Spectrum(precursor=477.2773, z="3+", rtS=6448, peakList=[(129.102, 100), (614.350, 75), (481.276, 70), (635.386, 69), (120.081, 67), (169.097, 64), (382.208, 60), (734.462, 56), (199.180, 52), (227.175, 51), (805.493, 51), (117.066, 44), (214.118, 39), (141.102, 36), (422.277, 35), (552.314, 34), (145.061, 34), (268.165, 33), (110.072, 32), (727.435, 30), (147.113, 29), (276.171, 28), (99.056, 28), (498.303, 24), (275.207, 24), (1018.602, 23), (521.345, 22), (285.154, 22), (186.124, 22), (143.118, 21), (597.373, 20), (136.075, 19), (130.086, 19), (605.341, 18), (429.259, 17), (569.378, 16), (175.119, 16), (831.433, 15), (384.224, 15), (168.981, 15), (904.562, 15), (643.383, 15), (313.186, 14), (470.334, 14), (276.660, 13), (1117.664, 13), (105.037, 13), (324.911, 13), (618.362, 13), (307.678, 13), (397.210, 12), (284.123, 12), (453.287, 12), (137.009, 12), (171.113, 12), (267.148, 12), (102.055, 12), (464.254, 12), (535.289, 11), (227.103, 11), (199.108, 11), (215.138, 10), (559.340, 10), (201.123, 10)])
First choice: GSPAVNVAVNVFKK, 99%
Monoisotopic mass: 1428.8089 Da; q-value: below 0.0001; Measured neutral mass: 1428.810 Da; Residues the ladder does not order: G1-S2, P3-A4
Interpreted peaks:
a2: 117.066
immonium F: 120.081
y1-H2O: 129.102
y1-NH3: 130.086
b2: 145.061
y1: 147.113
a3: 214.118
int PAV: 268.165
y2: 275.207
int AVN: 285.154
int VNV: 313.186
int PAVN: 382.208
int AVNV: 384.224
y3: 422.277
y12+++: 429.259
int PAVNV: 481.276
y4: 521.345
int PAVNVA: 552.314
y10++: 559.340
y5-NH3: 618.362
y5: 635.386
y12++: 643.383
y6: 734.462
y7: 805.493
y8: 904.562
y9: 1018.602
y10: 1117.664

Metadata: Organisms in this study: Macaca mulatta and Rattus norvegicus. Heat-stable (boiled, high salt, beta-mercaptoethanol) brain lysate; DTT or TCEP reduction, iodoacetamide alkylation, trypsin digestion, C18 desalting; total or TiO2-enriched phosphopeptides; nanoAcquity C18 140 min gradient, Q Exactive Plus, top-20 DDA HCD. Recorded for this sample: material: dorsolateral prefrontal cortex; time: 19.5 years of age; age group: aged, low tau phosphorylation; extract: heat-stable fraction, total lysate (unenriched). For digestion, trypsin was used.